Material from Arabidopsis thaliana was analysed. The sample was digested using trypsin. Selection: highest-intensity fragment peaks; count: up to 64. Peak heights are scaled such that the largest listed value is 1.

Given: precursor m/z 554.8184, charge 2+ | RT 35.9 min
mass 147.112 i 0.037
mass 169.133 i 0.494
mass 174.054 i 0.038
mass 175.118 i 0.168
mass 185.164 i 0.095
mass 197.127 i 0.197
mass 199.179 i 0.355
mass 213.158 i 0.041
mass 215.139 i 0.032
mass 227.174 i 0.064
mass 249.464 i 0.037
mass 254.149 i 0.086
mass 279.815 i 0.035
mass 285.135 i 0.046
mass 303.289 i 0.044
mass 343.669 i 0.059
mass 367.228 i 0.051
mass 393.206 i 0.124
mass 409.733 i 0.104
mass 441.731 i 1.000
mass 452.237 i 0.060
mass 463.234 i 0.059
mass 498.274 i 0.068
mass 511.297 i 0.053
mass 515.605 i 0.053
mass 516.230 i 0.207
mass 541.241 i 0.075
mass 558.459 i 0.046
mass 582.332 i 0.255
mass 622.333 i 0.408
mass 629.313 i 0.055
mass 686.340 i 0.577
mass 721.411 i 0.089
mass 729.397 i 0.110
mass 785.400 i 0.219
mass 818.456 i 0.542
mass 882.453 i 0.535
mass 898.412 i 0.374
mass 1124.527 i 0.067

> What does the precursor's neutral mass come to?
In daltons, 1107.622, from (m/z − 1.00728) × 2.

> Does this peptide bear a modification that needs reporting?
Yes. Modification list: oxidation on M8.

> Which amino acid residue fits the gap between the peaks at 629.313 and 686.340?
That is a gap of 57.027, so it matches glycine (G) (residue mass 57.021).

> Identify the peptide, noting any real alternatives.
ILPVGIHM[Oxidation]GR [0.99]

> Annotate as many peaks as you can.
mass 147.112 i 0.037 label unknown
mass 169.133 i 0.494 label int. PV-28
mass 174.054 i 0.038 label unknown
mass 175.118 i 0.168 label y1
mass 185.164 i 0.095 label unknown
mass 197.127 i 0.197 label int. PV
mass 199.179 i 0.355 label a2
mass 213.158 i 0.041 label unknown
mass 215.139 i 0.032 label unknown
mass 227.174 i 0.064 label b2
mass 249.464 i 0.037 label unknown
mass 254.149 i 0.086 label int. PVG
mass 279.815 i 0.035 label unknown
mass 285.135 i 0.046 label unknown
mass 303.289 i 0.044 label unknown
mass 343.669 i 0.059 label y6(2+)
mass 367.228 i 0.051 label int. LPVG
mass 393.206 i 0.124 label y7(2+)
mass 409.733 i 0.104 label y8-64(2+)
mass 441.731 i 1.000 label y8(2+)
mass 452.237 i 0.060 label y4-64
mass 463.234 i 0.059 label unknown
mass 498.274 i 0.068 label y9(2+)
mass 511.297 i 0.053 label unknown
mass 515.605 i 0.053 label unknown
mass 516.230 i 0.207 label y4
mass 541.241 i 0.075 label unknown
mass 558.459 i 0.046 label unknown
mass 582.332 i 0.255 label unknown
mass 622.333 i 0.408 label y6-64
mass 629.313 i 0.055 label y5
mass 686.340 i 0.577 label y6
mass 721.411 i 0.089 label unknown
mass 729.397 i 0.110 label unknown
mass 785.400 i 0.219 label y7
mass 818.456 i 0.542 label y8-64
mass 882.453 i 0.535 label y8
mass 898.412 i 0.374 label unknown
mass 1124.527 i 0.067 label unknown

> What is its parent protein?
Probable alpha,alpha-trehalose-phosphate synthase [UDP-forming] 9 (TPS9, Q9LRA7), residues 301 to 310; the same sequence is also encoded elsewhere (other genes: 1).

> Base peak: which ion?
m/z 441.731 is y8(2+): the last 8 residues (PVGIHMGR), charge 2+.

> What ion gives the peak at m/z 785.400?
Identity of m/z 785.400: y7 - the last 7 residues (VGIHMGR), charge 1+.